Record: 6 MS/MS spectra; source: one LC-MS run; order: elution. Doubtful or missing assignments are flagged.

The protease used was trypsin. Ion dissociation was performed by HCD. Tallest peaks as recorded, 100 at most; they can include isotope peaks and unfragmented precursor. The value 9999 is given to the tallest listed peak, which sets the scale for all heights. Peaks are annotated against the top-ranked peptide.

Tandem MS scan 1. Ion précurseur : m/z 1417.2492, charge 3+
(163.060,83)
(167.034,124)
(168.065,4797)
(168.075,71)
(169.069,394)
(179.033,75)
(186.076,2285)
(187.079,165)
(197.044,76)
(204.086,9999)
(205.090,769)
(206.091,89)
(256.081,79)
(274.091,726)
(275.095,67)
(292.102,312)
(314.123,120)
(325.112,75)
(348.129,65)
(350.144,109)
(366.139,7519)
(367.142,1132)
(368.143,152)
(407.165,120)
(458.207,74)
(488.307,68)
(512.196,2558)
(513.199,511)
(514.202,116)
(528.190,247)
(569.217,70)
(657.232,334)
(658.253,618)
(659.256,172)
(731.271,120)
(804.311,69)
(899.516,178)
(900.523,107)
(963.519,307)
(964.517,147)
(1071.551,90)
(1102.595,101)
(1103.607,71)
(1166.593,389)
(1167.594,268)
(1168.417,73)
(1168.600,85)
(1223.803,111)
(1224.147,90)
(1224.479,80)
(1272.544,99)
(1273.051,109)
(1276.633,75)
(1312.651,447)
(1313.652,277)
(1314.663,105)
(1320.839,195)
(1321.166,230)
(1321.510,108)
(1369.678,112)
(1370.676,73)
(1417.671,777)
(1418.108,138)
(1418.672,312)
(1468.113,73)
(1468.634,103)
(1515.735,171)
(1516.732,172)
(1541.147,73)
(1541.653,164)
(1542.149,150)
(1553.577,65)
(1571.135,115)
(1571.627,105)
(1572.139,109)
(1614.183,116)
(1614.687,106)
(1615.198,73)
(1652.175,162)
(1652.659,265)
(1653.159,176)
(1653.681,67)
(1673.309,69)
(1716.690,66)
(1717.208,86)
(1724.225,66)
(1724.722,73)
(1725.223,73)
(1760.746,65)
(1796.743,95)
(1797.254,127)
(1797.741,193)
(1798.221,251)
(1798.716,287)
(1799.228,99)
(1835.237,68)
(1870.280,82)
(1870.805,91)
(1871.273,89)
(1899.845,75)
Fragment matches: no ion series assigned
Candidates, best first: none found

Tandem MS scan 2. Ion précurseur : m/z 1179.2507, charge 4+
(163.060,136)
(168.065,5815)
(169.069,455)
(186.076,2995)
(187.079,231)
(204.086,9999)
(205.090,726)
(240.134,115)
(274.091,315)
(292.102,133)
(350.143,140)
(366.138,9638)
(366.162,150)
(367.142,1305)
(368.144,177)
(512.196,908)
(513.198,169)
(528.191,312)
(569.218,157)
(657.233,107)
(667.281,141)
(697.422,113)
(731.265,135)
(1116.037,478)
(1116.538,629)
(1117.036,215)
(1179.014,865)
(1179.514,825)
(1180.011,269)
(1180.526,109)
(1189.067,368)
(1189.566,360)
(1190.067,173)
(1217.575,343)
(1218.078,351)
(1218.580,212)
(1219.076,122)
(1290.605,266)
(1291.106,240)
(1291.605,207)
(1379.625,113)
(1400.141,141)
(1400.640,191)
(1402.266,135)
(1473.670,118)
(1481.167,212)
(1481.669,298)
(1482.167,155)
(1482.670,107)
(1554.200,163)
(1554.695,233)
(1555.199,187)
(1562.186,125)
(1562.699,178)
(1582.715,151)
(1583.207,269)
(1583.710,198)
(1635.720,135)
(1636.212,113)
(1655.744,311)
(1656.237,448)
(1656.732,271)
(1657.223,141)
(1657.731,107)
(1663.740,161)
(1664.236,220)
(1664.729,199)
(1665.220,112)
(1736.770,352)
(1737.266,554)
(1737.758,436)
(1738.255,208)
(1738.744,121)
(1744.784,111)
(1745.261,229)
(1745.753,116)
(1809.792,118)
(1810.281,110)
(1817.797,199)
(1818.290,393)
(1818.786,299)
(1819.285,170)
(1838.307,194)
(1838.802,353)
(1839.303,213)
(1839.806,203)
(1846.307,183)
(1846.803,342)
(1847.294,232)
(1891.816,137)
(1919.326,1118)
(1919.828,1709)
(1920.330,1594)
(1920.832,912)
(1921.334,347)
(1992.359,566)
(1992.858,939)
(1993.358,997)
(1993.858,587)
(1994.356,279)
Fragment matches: no ion series assigned
Candidates, best first: none found

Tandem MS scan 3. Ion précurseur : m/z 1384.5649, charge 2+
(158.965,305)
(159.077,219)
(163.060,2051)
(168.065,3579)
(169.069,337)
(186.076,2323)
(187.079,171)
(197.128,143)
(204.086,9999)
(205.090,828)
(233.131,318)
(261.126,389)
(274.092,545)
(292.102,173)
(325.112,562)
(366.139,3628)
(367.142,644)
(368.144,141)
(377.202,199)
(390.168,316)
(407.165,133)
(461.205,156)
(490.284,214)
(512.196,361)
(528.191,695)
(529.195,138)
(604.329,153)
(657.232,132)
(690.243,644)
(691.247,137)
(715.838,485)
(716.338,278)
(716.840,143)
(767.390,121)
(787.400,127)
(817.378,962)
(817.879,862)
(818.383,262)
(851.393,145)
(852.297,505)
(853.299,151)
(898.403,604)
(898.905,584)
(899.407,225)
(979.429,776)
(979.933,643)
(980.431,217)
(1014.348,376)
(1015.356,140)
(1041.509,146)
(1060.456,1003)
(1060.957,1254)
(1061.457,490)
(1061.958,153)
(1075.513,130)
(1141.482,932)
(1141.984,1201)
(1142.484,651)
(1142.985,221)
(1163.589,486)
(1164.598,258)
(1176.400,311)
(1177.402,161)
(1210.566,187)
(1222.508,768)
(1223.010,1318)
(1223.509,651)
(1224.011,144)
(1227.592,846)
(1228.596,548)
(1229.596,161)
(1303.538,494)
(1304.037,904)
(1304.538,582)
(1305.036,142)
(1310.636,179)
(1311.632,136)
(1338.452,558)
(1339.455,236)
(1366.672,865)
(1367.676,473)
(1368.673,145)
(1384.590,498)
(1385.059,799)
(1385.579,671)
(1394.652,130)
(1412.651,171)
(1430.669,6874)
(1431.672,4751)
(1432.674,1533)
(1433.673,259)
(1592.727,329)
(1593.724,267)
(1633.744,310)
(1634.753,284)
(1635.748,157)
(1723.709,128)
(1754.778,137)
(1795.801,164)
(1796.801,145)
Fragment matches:
y3+: 377.202
y4+: 490.284
y5+: 604.329
y6+: 767.390
b2+: 261.126
b3+: 390.168
b4+: 461.205
b7+: 851.393
b2-CH4SO+: 197.128
b7-CH4SO+: 787.400
a2+: 233.131
HexNAc-2H2O: 168.065
HexNAc-H2O: 186.076
HexNAc: 204.086
HexHexNAc: 366.139
Hex2HexNAc: 528.191
Y1++: 715.838
Y2++: 817.378
Y3++: 898.403
Y4++: 979.429
Y5++: 1060.456
Y0+: 1227.592
Y1+: 1430.669
Y2+: 1633.744
Y3+: 1795.801
HexNAc-2H2O 13C: 169.069
HexNAc-H2O 13C: 187.079
HexNAc 13C: 205.090
HexHexNAc 13C: 367.142
HexHexNAc 13C2: 368.144
Hex2HexNAc 13C: 529.195
Y1++ 13C: 716.338
Y1++ 13C2: 716.840
Y2++ 13C: 817.879
Y2++ 13C2: 818.383
Y3++ 13C: 898.905
Y3++ 13C2: 899.407
Y4++ 13C: 979.933
Y4++ 13C2: 980.431
Y5++ 13C: 1060.957
Y5++ 13C2: 1061.457
Y5++ 13C3: 1061.958
Y0+ 13C: 1228.596
Y0+ 13C2: 1229.596
Y1+ 13C: 1431.672
Y1+ 13C2: 1432.674
Y1+ 13C3: 1433.673
Y2+ 13C: 1634.753
Y2+ 13C2: 1635.748
Y3+ 13C: 1796.801
Candidates, best first:
1. M[+15.9949]LEAYNLTEK plus an N-glycan near 1541 Da; its composition is open - highly likely

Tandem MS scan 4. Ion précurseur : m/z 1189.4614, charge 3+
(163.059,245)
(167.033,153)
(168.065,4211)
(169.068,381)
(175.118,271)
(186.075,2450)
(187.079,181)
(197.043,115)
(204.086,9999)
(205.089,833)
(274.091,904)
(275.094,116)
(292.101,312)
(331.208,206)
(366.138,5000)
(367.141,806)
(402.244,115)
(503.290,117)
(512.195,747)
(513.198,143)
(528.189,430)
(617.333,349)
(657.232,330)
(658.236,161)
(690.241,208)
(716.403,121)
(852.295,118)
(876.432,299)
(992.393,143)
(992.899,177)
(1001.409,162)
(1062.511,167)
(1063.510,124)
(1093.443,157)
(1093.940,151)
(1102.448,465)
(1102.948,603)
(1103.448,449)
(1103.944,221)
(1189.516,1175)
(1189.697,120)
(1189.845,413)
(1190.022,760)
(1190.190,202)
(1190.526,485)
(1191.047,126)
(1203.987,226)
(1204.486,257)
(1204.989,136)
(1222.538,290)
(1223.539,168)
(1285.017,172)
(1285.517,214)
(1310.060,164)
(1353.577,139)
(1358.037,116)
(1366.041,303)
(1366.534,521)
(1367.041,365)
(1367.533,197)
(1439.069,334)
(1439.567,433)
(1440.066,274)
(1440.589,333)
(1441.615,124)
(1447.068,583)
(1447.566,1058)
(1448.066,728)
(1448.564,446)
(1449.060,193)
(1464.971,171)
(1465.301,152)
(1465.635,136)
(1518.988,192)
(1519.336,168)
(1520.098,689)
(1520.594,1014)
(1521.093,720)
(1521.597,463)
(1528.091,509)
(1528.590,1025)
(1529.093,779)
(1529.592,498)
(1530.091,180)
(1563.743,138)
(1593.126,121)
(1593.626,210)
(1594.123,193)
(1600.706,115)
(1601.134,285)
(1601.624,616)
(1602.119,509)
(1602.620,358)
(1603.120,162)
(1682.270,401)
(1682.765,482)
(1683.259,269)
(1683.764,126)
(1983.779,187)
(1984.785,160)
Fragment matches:
y1+: 175.118
y3+: 331.208
y4+: 402.244
y5+: 503.290
y6+: 617.333
y7+: 716.403
y8+: 876.432
y9+: 1062.511
y10+: 1222.538
y11+: 1353.577
HexNAc-2H2O: 168.065
HexNAc-H2O: 186.075
HexNAc: 204.086
HexHexNAc: 366.138
HexHexNAcFuc: 512.195
Hex2HexNAc: 528.189
Y1++: 1102.448
Y2++: 1203.987
Y3++: 1285.017
Y4++: 1366.041
Y5++: 1447.068
HexNAc-2H2O 13C: 169.068
HexNAc-H2O 13C: 187.079
HexNAc 13C: 205.089
HexHexNAc 13C: 367.141
HexHexNAcFuc 13C: 513.198
y9+ 13C: 1063.510
Y1++ 13C: 1102.948
Y1++ 13C2: 1103.448
Y1++ 13C3: 1103.944
Y2++ 13C: 1204.486
Y2++ 13C2: 1204.989
y10+ 13C: 1223.539
Y3++ 13C: 1285.517
Y4++ 13C: 1366.534
Y4++ 13C2: 1367.041
Y4++ 13C3: 1367.533
Y5++ 13C: 1447.566
Y5++ 13C2: 1448.066
Y5++ 13C3: 1448.564
Candidates, best first:
1. QC[+57.0215]NGTSMC[+57.0215]WC[+57.0215]VNTAGVR carrying about 1566 Da of N-glycan of unsettled composition - highly likely

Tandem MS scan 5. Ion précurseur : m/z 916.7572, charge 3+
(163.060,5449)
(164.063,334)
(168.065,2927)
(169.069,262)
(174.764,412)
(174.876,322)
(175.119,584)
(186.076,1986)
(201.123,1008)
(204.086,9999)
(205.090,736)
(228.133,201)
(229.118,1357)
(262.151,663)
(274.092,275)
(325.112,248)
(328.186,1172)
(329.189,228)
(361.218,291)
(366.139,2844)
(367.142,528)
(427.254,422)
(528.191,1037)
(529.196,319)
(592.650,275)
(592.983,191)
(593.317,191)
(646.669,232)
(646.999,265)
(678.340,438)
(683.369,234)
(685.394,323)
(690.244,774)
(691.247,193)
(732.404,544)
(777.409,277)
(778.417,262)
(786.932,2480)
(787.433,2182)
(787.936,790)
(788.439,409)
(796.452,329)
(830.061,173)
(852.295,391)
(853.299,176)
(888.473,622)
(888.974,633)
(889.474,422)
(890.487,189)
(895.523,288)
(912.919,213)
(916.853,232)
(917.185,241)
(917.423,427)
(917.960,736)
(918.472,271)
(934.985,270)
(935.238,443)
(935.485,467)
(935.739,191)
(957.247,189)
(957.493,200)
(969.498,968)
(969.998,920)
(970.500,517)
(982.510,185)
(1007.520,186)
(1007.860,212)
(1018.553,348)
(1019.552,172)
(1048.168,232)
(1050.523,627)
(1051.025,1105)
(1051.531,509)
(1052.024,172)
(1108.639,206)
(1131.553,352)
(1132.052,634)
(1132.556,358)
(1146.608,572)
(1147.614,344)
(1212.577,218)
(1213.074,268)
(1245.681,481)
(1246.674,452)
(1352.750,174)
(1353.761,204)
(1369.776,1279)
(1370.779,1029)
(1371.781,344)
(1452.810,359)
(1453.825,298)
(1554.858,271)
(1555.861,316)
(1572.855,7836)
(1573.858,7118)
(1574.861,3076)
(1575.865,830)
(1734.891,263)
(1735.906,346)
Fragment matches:
y1+: 175.119
y2+: 262.151
y3+: 361.218
b2+: 229.118
b3+: 328.186
b4+: 427.254
b6+: 683.369
b7+: 796.452
b8+: 895.523
b10+: 1108.639
a2+: 201.123
HexNAc-2H2O: 168.065
HexNAc-H2O: 186.076
HexNAc: 204.086
HexHexNAc: 366.139
Hex2HexNAc: 528.191
Y2+++: 592.650
Y3+++: 646.669
Y0++: 685.394
Y1++: 786.932
Y2++: 888.473
Y3++: 969.498
Y4++: 1050.523
Y5++: 1131.553
Y0+: 1369.776
Y1+: 1572.855
internal-VQ: 228.133
HexNAc-2H2O 13C: 169.069
HexNAc 13C: 205.090
b3+ 13C: 329.189
HexHexNAc 13C: 367.142
Hex2HexNAc 13C: 529.196
Y2+++ 13C: 592.983
Y2+++ 13C2: 593.317
Y3+++ 13C: 646.999
Y1++ 13C: 787.433
Y1++ 13C2: 787.936
Y1++ 13C3: 788.439
Y2++ 13C: 888.974
Y2++ 13C2: 889.474
Y3++ 13C: 969.998
Y3++ 13C2: 970.500
Y4++ 13C: 1051.025
Y4++ 13C2: 1051.531
Y4++ 13C3: 1052.024
Y5++ 13C: 1132.052
Y5++ 13C2: 1132.556
Y0+ 13C: 1370.779
Y0+ 13C2: 1371.781
Y1+ 13C: 1573.858
Y1+ 13C2: 1574.861
Y1+ 13C3: 1575.865
Candidates, best first:
1. DLVVQQLVN[+1378.4757]VSR - highly likely
Monoisotopic mass: 2747.2482 Da

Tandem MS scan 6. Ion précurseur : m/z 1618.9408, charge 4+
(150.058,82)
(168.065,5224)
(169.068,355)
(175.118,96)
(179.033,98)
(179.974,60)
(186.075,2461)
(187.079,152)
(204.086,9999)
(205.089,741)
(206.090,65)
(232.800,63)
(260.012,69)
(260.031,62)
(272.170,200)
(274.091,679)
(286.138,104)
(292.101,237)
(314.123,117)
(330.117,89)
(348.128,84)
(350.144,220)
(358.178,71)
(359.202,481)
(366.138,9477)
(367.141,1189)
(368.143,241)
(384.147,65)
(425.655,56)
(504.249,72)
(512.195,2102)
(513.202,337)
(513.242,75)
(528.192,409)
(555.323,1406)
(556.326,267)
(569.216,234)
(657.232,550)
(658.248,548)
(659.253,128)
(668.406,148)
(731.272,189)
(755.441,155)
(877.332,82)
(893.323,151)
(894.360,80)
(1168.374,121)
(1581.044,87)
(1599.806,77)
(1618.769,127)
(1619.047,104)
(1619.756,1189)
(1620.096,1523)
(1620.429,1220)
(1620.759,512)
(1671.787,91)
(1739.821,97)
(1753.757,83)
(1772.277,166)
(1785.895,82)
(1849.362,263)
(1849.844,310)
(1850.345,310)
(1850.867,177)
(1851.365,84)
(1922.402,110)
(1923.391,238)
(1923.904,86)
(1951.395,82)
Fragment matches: no ion series assigned
Candidates, best first: not identified